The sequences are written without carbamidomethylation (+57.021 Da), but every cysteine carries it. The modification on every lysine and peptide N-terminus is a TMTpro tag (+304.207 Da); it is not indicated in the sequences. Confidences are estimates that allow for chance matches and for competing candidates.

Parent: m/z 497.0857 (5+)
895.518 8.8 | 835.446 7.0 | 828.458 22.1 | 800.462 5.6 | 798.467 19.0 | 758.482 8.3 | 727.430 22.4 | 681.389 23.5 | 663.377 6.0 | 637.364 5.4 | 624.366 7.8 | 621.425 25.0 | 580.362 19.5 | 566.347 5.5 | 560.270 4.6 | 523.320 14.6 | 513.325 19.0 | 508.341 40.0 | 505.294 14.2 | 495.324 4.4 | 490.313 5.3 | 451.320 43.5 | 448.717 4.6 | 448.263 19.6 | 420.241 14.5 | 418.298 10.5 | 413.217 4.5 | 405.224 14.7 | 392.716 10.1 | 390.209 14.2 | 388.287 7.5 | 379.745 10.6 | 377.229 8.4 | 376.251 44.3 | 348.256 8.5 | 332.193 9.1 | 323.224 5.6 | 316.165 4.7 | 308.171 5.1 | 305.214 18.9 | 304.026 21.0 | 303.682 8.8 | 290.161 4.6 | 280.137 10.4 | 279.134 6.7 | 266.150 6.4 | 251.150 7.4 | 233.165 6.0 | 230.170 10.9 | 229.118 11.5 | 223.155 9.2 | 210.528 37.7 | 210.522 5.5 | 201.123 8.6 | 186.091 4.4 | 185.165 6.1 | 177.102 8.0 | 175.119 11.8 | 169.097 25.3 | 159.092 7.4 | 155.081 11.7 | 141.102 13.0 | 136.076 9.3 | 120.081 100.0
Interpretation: AFTGFIVEADTPGIHIGK
P(correct): 99%
Elemental formula: C103[13C]14H183N23[15N]4O31
Protein match: Medium-chain specific acyl-CoA dehydrogenase, mitochondrial (Acadm, P08503)
Species: Rattus norvegicus
Residues whose order the peaks leave open: I6-T11, P12-I14
Peak annotations: 451.320 -> y1+; 508.341 -> y2+; 621.425 -> y3+; 758.482 -> y4+; 379.745 -> y4++; 513.325 -> y7++; 376.251 -> b1+; 523.320 -> b2+; 624.366 -> b3+; 681.389 -> b4+; 828.458 -> b5+; 663.377 -> b4-H2O+; 348.256 -> a1+; 495.324 -> a2+; 800.462 -> a5+; 155.081 -> int PG; 201.123 -> int VE-CO; 223.155 -> int IH-CO; 229.118 -> int VE; 251.150 -> int IH; 308.171 -> int GIH; 405.224 -> int PGIH; 120.081 -> F immonium; 305.214 -> whole tag

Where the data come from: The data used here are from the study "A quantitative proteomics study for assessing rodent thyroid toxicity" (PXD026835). Taxon: Rattus norvegicus. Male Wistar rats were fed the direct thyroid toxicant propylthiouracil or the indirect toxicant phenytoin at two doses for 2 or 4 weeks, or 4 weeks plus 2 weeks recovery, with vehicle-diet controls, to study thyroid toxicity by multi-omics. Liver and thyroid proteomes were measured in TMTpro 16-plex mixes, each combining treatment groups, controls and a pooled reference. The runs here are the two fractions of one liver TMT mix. Sample details: strain: Wistar (RjHan:WI), male; material: liver; fraction: 1. Digestion was done with trypsin. Instrument: Q Exactive HF (fragmentation by HCD).